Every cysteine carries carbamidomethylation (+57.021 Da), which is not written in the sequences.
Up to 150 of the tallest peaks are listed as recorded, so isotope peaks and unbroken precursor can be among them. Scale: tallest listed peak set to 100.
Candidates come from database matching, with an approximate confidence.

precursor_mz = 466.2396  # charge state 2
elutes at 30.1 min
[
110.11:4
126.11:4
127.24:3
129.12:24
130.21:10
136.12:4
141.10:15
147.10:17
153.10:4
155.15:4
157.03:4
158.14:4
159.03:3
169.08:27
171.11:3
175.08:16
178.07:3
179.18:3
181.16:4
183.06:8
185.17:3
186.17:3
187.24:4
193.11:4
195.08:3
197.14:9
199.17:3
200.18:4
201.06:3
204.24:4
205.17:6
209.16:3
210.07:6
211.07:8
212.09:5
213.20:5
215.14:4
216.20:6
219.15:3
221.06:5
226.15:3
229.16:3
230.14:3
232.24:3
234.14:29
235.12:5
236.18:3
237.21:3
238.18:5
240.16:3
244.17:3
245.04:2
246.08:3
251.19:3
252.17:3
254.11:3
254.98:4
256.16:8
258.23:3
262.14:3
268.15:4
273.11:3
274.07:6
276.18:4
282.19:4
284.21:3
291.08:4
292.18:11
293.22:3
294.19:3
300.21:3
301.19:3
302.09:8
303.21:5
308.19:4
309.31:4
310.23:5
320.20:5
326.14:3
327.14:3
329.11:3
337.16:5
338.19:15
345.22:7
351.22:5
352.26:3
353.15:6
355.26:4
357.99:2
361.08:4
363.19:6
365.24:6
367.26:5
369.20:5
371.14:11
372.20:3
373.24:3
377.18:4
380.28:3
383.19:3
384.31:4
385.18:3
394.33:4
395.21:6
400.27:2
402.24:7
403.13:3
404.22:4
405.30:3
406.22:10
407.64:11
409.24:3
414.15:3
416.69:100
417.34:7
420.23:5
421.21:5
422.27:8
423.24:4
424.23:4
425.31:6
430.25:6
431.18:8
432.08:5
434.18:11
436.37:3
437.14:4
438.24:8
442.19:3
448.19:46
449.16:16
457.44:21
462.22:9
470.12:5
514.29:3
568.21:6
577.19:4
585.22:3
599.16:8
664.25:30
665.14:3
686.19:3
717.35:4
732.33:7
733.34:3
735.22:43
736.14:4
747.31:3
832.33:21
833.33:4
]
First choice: VPASDVESK (0.99)
Modified residues: none | Elemental formula: C39H66N10O16 | Calculated mass: 930.4658 Da | Matched intensity: 37% | Cleavages seen: 8 of 8 | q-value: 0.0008 | Order taken from the database: none
Interpreted peaks: y1 +K at 147.10; y2 +S at 234.14; y3 +E at 363.19; y4 +V at 462.22; y6 +SD at 664.25; y7 +A at 735.22; y8 +P at 832.33; y8++ at 416.69; b2 +VP at 197.14; b3 +A at 268.15; b4 +S at 355.26; y1-H2O at 129.12; y7-H2O at 717.35; y8-H2O++ at 407.64; b4-H2O at 337.16; a2 at 169.08; a3 at 240.16; p-H2O++ at 457.44; y6 isotope at 665.14; y7 isotope at 736.14; y8 isotope at 833.33

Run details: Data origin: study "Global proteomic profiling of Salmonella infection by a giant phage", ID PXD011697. Sample: Salmonella phage SPN3US. Recorded for this sample: material: cells; medium: M9CA medium with glucose. The protease used was trypsin. Which instrument? Orbitrap Fusion Lumos. Fragment m/z values are accurate only to about 0.5.